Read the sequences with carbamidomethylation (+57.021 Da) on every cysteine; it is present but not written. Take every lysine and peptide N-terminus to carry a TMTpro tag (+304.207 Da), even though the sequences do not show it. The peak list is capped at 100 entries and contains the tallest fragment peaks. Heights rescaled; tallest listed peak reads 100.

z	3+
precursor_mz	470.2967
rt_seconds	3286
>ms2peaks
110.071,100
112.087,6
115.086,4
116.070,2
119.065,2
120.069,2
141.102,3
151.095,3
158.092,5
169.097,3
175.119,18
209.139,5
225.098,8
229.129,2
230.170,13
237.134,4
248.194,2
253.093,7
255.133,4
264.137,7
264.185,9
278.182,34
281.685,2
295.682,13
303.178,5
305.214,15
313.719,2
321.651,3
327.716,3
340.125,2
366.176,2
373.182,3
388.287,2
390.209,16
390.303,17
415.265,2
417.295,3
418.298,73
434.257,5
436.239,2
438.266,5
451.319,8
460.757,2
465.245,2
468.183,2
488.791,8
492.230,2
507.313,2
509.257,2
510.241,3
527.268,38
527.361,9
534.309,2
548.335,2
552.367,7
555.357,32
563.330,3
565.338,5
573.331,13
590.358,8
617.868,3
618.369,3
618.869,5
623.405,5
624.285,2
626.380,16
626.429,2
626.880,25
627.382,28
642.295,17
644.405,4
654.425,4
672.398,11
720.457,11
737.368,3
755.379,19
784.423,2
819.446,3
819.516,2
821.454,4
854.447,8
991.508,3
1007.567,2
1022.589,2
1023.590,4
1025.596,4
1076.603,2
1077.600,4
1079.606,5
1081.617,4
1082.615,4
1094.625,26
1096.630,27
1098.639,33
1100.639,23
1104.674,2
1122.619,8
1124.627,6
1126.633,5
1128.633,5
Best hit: ERVPATK (prob. 0.90)
Elemental formula: C50[13C]14H111N13[15N]4O17
Theoretical neutral mass: 1407.8695 Da
Error: -0.9 ppm
Observed mass: 1407.868 Da
Stretches of unproven order: none
Assigned peaks: 112.087 [imm(R-NH3)], 295.682 [b2^2], 305.214 [intact tag], 434.257 [b1], 451.319 [y1], 552.367 [y2], 573.331 [b2-NH3], 590.358 [b2], 623.405 [y3], 672.398 [b3-NH3], 720.457 [y4]
Apparently also in the isolation window: IHVIDHSGAR, charge 3, m/z 470.27; its peaks: 175.119 [y1], 303.178 [y3], 390.209 [y4], 527.268 [y5], 555.357 [b2], 642.295 [y6], 654.425 [b3], 755.379 [y7], 854.447 [y8], 991.508 [y9]

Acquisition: The analysed material came from Homo sapiens. The digestion used trypsin. Acquisition: HCD on Orbitrap Exploris 480.